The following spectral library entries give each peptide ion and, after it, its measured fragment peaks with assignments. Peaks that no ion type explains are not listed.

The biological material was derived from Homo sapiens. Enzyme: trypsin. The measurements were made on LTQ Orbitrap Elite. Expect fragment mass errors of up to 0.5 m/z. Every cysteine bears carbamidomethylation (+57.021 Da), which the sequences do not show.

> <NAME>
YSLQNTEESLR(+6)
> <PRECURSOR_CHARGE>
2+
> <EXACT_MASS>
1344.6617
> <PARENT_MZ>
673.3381
mz, I(rel), annotation
223.12, 46, a2
233.08, 53, b2-H2O
250.96, 103, b2
294.05, 49, y2
346.03, 215, b3-H2O
364.10, 49, b3
381.13, 274, y3
482.86, 180, y8-H2O 2+
492.16, 225, b4
510.19, 244, y4
539.44, 260, y9-H2O 2+
548.31, 647, y9 2+
591.88, 169, y10 2+
639.24, 349, y5
664.51, 878, prec-H2O 2+
722.34, 39, y6-H2O
740.29, 392, y6
741.31, 76, y6 iso1
819.23, 75, b7-NH3
836.42, 152, b7 or y7-H2O
854.34, 1000, y7
855.36, 278, y7 iso1
947.33, 49, b8-H2O
948.39, 50, b8-NH3
964.43, 58, y8-H2O
965.41, 141, b8 or y8-NH3
982.41, 425, y8
983.38, 187, y8 iso1
1095.53, 181, y9
1096.44, 61, y9 iso1
1147.55, 35, b10-H2O
1182.45, 51, y10
Certainty: secure

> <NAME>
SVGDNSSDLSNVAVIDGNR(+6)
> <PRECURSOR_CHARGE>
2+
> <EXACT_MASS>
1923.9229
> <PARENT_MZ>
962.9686
mz, I(rel), annotation
335.26, 18, y3-NH3
352.10, 288, y3
359.26, 24, b4
449.26, 20, y4-H2O
467.24, 282, y4
468.30, 43, y4 iso1
542.21, 35, b6-H2O
562.27, 40, y5-H2O
580.30, 807, y5
581.27, 110, y5 iso1
630.13, 37, b7-NH3
679.41, 576, y6
680.57, 114, y6 iso1
733.56, 42, y7-NH3
750.50, 1000, y7
751.49, 269, y7 iso1
762.37, 86, b8
849.52, 204, y8
870.24, 253, y17 2+
875.27, 115, b9
944.55, 327, b10-H2O
1050.71, 583, y10
1051.73, 163, y10 iso1
1059.48, 75, b11-NH3
1157.62, 230, b12-H2O
1158.60, 185, b12-H2O iso1
1163.78, 272, y11
1175.54, 288, b12
1176.59, 116, b12 iso1
1228.54, 107, b13-H2O
1229.64, 198, b13-NH3
1230.68, 90, b13-NH3 iso1
1246.63, 104, b13
1278.77, 148, y12
1279.66, 85, y12 iso1
1327.66, 144, b14-H2O
1345.67, 246, b14
1346.66, 136, b14 iso1
1365.74, 130, y13
1452.74, 98, y14
1458.87, 109, b15
1459.80, 88, b15 iso1
1566.84, 44, y15
1567.97, 17, y15 iso1
1630.90, 17, b17
Certainty: secure

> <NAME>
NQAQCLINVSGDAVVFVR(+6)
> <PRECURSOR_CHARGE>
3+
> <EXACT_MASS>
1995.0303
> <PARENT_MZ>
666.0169
mz, I(rel), annotation
214.19, 21, y3 2+
215.24, 30, a2
243.06, 67, b2
280.34, 58, y2
313.30, 21, y5 2+
427.38, 281, y3
428.47, 28, y3 iso1
442.25, 55, b4
521.45, 654, b9 2+
526.43, 486, y4
527.52, 94, y4 iso1
565.09, 408, b10 2+
585.06, 205, y11 2+
625.55, 268, y5
686.48, 322, b13 2+
715.49, 165, b6
736.13, 425, b14 2+
785.77, 489, b15 2+
793.64, 122, y7-H2O
811.55, 226, y7
812.53, 122, y7 iso1
828.49, 319, b7
850.26, 111, b16-H2O 2+
868.65, 490, y8
877.05, 1000, y16 2+
908.64, 157, b17 2+
941.62, 89, y17 2+
942.55, 191, b8
955.70, 422, y9
956.57, 78, y9 iso1
1041.58, 145, b9
1054.79, 46, y10
1371.80, 11, b13
Certainty: secure

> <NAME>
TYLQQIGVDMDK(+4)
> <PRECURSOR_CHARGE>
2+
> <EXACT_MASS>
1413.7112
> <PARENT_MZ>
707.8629
mz, I(rel), annotation
237.09, 281, a2
247.10, 16, b2-H2O
265.06, 229, b2
360.20, 54, b3-H2O
378.17, 121, b3
397.21, 102, y3
478.27, 56, a4
488.30, 66, b4-H2O
506.29, 110, b4
512.26, 490, y4
513.31, 99, y4 iso1
576.06, 451, y10 2+
611.39, 161, y5
634.44, 202, b5
668.36, 1000, y6
669.39, 338, y6 iso1
699.18, 248, prec-H2O 2+
729.42, 204, b6-H2O
747.56, 254, b6
748.52, 156, b6 iso1
781.44, 482, y7
892.46, 232, y8-NH3
903.50, 217, b8
909.46, 417, y8
910.48, 166, y8 iso1
1018.53, 74, b9
1019.55, 94, y9-H2O
1020.52, 151, y9-NH3
1021.50, 76, y9-NH3 iso1
1037.51, 328, y9
1038.51, 169, y9 iso1
1149.54, 62, b10
1150.62, 415, y10
1151.62, 198, y10 iso1
1264.57, 58, b11
1265.64, 48, b11 iso1
Certainty: secure

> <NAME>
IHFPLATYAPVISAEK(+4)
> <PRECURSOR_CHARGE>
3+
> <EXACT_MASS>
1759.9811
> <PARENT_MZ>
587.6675
mz, I(rel), annotation
374.27, 509, y7 2+
409.86, 144, y8 2+
463.44, 395, b8-H2O 2+
472.32, 186, b8 2+
498.98, 619, b9-H2O 2+
507.82, 726, b9 2+
551.33, 63, y5
650.44, 38, y6
679.37, 53, b6
680.45, 29, b6 iso1
747.45, 1000, y7
748.43, 249, y7 iso1
818.41, 185, y8
819.46, 68, y8 iso1
943.52, 65, b8
944.51, 42, b8 iso1
981.45, 34, y9
996.54, 65, b9-H2O
997.53, 51, b9-H2O iso1
1014.53, 101, b9
1015.53, 49, b9 iso1
Certainty: secure

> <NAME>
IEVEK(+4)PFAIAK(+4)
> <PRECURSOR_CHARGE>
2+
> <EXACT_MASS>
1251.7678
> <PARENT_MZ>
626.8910
mz, I(rel), annotation
204.18, 13, y2-H2O
215.01, 118, a2
222.11, 76, y2
225.11, 10, b2-H2O
243.01, 277, b2
335.13, 25, y3
342.19, 82, b3
391.74, 65, y7 2+
406.16, 34, y4
443.29, 24, a4
471.18, 111, b4
472.38, 34, b4 iso1
505.96, 1000, y9 2+
570.37, 456, y10 2+
617.67, 557, prec-H2O 2+
650.43, 659, y6
651.45, 127, y6 iso1
672.39, 37, a6
782.49, 276, y7
783.59, 99, y7 iso1
893.56, 51, y8-H2O
911.53, 309, y8
912.53, 108, y8 iso1
918.54, 74, b8
1010.68, 322, y9
1011.66, 148, y9 iso1
1013.59, 29, b9-H2O
1031.59, 218, b9
1032.62, 89, b9 iso1
1102.64, 105, b10
1103.72, 64, b10 iso1
1139.68, 21, y10
1140.71, 15, y10 iso1
Certainty: secure